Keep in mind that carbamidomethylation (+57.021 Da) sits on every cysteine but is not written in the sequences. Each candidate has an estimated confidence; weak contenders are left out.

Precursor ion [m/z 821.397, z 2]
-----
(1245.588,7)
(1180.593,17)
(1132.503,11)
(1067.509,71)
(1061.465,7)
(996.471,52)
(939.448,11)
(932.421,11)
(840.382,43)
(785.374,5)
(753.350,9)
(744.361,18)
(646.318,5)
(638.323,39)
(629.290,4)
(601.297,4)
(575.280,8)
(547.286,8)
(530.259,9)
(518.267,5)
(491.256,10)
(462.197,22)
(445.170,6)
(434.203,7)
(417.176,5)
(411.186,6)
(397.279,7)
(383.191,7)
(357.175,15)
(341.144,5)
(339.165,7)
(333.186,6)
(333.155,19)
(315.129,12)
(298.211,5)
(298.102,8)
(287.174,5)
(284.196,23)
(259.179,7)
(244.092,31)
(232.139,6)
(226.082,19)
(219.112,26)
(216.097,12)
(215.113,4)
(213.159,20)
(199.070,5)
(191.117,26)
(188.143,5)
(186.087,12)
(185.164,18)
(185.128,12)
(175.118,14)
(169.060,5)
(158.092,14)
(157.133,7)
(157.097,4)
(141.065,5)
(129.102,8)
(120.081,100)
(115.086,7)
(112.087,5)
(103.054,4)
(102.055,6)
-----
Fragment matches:
m/z 120.081: imm. F
m/z 1067.509: y11
m/z 996.471: y10
m/z 840.382: y8
m/z 638.323: y6
m/z 244.092: internal NE
m/z 191.117: a2
m/z 219.112: b2
m/z 462.197: b4
m/z 226.082: internal NE-H2O
m/z 333.155: b3
m/z 1180.593: y12
m/z 357.175: internal NEI
m/z 175.118: y1
m/z 158.092: y1-NH3
m/z 315.129: internal ANE
m/z 216.097: internal NE-CO
m/z 186.087: internal AN
m/z 185.128: internal IA
m/z 939.448: y9
m/z 491.256: y5
m/z 753.350: y7
m/z 575.280: b5
m/z 547.286: a5
m/z 129.102: internal GV-CO
m/z 157.133: internal IA-CO
m/z 339.165: internal NEI-H2O
m/z 434.203: a4
m/z 333.186: y3
m/z 445.170: b4-NH3
m/z 102.055: imm. E
m/z 232.139: y2
m/z 112.087: imm. R-NH3
m/z 785.374: b8-NH3
m/z 646.318: b6
m/z 157.097: internal GV
m/z 215.113: y2-NH3
m/z 629.290: b6-NH3
Sequences that fit: {"FANEIAGVSDFGTTGR": "confident, 99%"}
Mods: none | Theoretical neutral mass: 1640.7794 Da | Intensity explained: 76% | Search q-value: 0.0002

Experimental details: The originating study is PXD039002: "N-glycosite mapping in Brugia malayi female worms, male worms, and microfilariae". The sample is from Brugia malayi. Sample conditions: material: microfilariae; time: microfilariae; treatment: PNGase F deglycosylation in 18O water; extract: total tryptic peptides (no enrichment). Proteins were cut into peptides with trypsin. Instrument used: Q Exactive. Fragmentation used: HCD.